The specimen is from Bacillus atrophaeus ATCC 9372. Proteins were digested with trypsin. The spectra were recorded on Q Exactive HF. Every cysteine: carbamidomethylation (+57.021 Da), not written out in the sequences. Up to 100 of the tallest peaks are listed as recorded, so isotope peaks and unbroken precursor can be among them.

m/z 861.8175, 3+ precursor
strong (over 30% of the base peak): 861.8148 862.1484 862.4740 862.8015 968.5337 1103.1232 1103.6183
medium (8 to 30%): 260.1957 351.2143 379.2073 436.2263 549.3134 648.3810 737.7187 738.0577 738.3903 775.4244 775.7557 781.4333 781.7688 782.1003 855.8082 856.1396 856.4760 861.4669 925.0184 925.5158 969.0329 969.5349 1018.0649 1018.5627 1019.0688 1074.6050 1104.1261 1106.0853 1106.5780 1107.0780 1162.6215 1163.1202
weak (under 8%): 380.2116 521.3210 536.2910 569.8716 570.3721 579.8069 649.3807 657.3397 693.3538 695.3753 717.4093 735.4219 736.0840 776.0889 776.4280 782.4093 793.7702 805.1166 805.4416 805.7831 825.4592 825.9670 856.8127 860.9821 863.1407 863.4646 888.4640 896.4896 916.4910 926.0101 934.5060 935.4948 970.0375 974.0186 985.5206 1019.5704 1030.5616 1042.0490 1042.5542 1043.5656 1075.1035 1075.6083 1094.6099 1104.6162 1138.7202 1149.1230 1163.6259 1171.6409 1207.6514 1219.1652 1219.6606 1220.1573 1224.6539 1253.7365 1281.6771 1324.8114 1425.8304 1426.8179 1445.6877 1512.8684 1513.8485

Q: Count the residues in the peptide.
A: 26 residues.

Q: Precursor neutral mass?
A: 2582.431 Da = 3 × (m/z − 1.00728).

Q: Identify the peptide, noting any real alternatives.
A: GLAHGLVSGAAHSTADTVRPALQIIK [secure]

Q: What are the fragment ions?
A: 260.1957 y2, 351.2143 a4, 379.2073 b4, 380.2116 b4+i, 436.2263 b5, 521.3210 a6, 536.2910 b12²⁺, 549.3134 b6, 569.8716 y10²⁺, 570.3721 y10²⁺+i, 579.8069 b13²⁺, 648.3810 b7, 649.3807 b7+i, 717.4093 b8-H2O, 735.4219 b8, 781.4333 y23³⁺, 781.7688 y23³⁺+i, 782.1003 y23³⁺+2i, 805.1166 y24³⁺, 825.4592 y15²⁺, 825.9670 y15²⁺+i, 855.8082 p-H2O³⁺, 856.1396 p-H2O³⁺+i, 856.4760 p-H2O³⁺+2i, 856.8127 p-H2O³⁺+3i, 861.8148 p³⁺, 862.1484 p³⁺+i, 863.4646 b10, 896.4896 y17²⁺, 916.4910 b11-H2O, 925.0184 y18²⁺, 925.5158 y18²⁺+i, 926.0101 y18²⁺+2i, 934.5060 b11, 968.5337 y19²⁺, 969.0329 y19²⁺+i, 969.5349 y19²⁺+2i, 970.0375 y19²⁺+3i, 985.5206 b21²⁺, 1018.0649 y20²⁺, 1018.5627 y20²⁺+i, 1019.0688 y20²⁺+2i, 1019.5704 y20²⁺+3i, 1042.0490 b22²⁺, 1042.5542 b22²⁺+i, 1074.6050 y21²⁺, 1075.1035 y21²⁺+i, 1075.6083 y21²⁺+2i, 1094.6099 y22-NH3²⁺, 1103.1232 y22²⁺, 1103.6183 y22²⁺+i, 1104.1261 y22²⁺+2i, 1106.0853 b23²⁺, 1106.5780 b23²⁺+i, 1107.0780 b23²⁺+2i, 1138.7202 y10, 1162.6215 b24²⁺, 1163.1202 b24²⁺+i, 1163.6259 b24²⁺+2i, 1171.6409 y23²⁺, 1219.1652 b25²⁺, 1219.6606 b25²⁺+i, 1220.1573 b25²⁺+2i, 1253.7365 y11, 1324.8114 y12, 1425.8304 y13, 1445.6877 b16, 1512.8684 y14